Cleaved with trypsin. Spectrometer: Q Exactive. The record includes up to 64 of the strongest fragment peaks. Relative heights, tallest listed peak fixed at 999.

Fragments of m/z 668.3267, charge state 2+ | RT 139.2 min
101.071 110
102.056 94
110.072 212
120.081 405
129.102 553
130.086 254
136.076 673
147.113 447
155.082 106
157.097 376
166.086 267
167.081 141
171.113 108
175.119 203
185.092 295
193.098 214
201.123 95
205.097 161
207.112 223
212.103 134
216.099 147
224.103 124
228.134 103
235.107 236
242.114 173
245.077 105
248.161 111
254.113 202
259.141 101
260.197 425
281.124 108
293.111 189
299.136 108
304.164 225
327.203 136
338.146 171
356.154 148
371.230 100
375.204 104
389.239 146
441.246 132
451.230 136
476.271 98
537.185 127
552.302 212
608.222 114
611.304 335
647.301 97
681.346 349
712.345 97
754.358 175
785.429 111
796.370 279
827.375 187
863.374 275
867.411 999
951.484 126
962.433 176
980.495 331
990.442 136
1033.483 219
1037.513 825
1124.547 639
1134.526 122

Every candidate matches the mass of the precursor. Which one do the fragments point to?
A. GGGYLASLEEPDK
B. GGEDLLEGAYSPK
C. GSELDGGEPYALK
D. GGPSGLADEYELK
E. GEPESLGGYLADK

D, namely GGPSGLADEYELK.

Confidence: 99%
Peak assignments: y1+ (147.113) | y2+ (260.197) | y3+ (389.239) | y4+ (552.302) | y5+ (681.346) | y6+ (796.370) | y7+ (867.411) | y8+ (980.495) | y9+ (1037.513) | y10+ (1124.547) | y11++ (611.304) | b3+ (212.103) | b4+ (299.136) | b5+ (356.154) | y1-H2O+ (129.102) | y1-NH3+ (130.086) | y3-H2O+ (371.230) | b4-H2O+ (281.124) | b5-H2O+ (338.146) | b6-H2O+ (451.230) | internal-GP (155.082) | internal-PS-CO (157.097) | internal-PS-H2O (167.081) | internal-GL (171.113) | internal-PS (185.092) | internal-GPS-H2O (224.103) | internal-GPS (242.114) | internal-DE (245.077) | internal-EY (293.111) | internal-DEYE (537.185) | imm E (102.056) | imm Y (136.076)